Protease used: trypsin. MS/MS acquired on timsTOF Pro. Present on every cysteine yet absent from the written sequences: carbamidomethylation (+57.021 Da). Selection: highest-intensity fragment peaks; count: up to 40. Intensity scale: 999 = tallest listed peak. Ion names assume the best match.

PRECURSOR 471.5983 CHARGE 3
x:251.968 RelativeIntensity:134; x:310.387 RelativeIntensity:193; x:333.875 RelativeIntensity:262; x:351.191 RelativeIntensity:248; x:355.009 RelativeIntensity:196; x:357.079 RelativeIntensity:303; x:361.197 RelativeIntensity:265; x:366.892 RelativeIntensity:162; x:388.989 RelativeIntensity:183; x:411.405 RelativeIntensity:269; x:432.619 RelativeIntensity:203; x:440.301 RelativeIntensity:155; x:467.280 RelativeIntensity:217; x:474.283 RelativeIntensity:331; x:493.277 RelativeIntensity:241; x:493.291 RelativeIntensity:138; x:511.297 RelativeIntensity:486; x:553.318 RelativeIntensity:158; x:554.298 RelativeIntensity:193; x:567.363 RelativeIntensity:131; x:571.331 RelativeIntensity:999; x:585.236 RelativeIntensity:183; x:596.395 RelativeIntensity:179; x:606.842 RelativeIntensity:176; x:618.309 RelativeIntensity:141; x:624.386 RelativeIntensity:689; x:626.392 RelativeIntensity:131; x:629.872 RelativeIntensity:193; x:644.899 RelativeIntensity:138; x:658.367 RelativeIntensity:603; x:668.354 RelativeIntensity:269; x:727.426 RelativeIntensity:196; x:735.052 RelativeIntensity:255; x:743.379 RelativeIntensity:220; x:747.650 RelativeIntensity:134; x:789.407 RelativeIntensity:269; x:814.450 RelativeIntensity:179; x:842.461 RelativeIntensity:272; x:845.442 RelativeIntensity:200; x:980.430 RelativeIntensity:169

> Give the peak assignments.
y4 571.331
b6 624.386
y5 658.367
b5 511.297
y3 474.283
b8 842.461
y6 789.407
y2 361.197
y8-H2O 2+ 493.277
y4-NH3 554.298
b5-H2O 493.291

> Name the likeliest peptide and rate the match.
GVRPTLMSPIWR 0.99

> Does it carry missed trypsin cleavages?
None were missed.

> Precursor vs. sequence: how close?
Error -1.9 ppm vs. calculated m/z 471.5992.

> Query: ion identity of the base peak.
m/z 571.331 is identified as y4, representing the last 4 residues (PIWR), charge 1+.